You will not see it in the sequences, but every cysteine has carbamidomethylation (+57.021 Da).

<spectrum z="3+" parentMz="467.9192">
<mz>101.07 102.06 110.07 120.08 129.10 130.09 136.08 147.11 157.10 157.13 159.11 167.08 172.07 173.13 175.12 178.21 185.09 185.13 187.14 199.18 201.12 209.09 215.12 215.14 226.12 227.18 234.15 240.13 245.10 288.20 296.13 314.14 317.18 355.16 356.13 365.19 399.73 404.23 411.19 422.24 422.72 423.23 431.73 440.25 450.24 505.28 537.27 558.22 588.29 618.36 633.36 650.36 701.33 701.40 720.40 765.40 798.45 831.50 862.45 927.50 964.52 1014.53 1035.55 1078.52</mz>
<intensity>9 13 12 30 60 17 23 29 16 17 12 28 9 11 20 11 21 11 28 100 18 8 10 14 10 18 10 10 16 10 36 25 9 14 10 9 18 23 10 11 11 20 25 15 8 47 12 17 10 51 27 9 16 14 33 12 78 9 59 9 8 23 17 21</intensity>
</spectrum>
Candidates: {"LIPSEPM(ox)LTQTR": "very strong"}
Modified residues: oxidation on M7
Chemical formula: C60H104N16O20S
Precursor mass error: +1.7 ppm
Backbone bonds with an ion: 8 of 11
Neutral mass: 1400.736 Da
Residues the ladder does not order: S4-E5, Q10-T11
Peak assignments: 175.12 y1 | 404.23 y3 | 505.28 y4 | 618.36 y5 | 765.40 y6 | 862.45 y7 | 431.73 y7^2+ | 1078.52 y9 | 588.29 y10^2+ | 227.18 b2 | 701.40 y6-64 | 798.45 y7-64 | 399.73 y7-64^2+ | 422.72 y7-18^2+ | 927.50 y8-64 | 1014.53 y9-64 | 720.40 b7-64 | 199.18 a2 | 296.13 PSE-18 internal | 314.14 PSE internal | 411.19 PSEP internal | 558.22 PSEPM(ox) internal | 101.07 Q immonium | 102.06 E immonium

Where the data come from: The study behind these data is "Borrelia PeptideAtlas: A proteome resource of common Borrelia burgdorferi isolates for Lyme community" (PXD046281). Sample from Borreliella burgdorferi. Conditions of this sample: run type: fraction series; strain: B31-5A4; extract: total proteome, high pH reversed-phase fractionation; fraction: fraction 4.